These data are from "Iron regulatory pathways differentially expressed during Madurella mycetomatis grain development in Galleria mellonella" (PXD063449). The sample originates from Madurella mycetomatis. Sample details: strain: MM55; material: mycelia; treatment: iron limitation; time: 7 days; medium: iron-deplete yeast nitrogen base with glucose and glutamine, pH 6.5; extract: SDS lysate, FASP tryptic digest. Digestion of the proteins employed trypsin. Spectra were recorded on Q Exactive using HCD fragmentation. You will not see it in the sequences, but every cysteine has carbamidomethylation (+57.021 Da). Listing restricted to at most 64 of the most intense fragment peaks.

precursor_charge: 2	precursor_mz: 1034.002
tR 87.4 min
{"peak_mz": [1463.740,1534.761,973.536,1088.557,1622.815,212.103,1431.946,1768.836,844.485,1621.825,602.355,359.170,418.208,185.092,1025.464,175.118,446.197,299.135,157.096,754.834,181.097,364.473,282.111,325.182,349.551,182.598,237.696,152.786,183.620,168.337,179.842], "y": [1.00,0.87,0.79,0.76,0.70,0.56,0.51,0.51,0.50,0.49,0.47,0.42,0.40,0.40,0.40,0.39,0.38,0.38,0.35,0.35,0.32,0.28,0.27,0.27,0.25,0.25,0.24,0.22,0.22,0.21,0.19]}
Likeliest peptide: SPNFSAFEVDEELLSNLR
Estimated confidence: almost certain
Calculated monoisotopic mass: 2065.9956 Da
Share of listed intensity explained: 68%
Protein match: ATP synthase subunit gamma (MMYC01_200549, A0A175WGP4)
Residues: 212-229
Cleavage: one end was not made by the enzyme
Ions assigned: 157.096 a2, 175.118 y1, 185.092 b2, 212.103 int PN, 282.111 b3-NH3, 299.135 b3, 359.170 int PNF, 418.208 a4, 446.197 b4, 602.355 y5, 844.485 y7, 973.536 y8, 1088.557 y9, 1463.740 y12, 1534.761 y13, 1621.825 y14, 1622.815 y14 isotope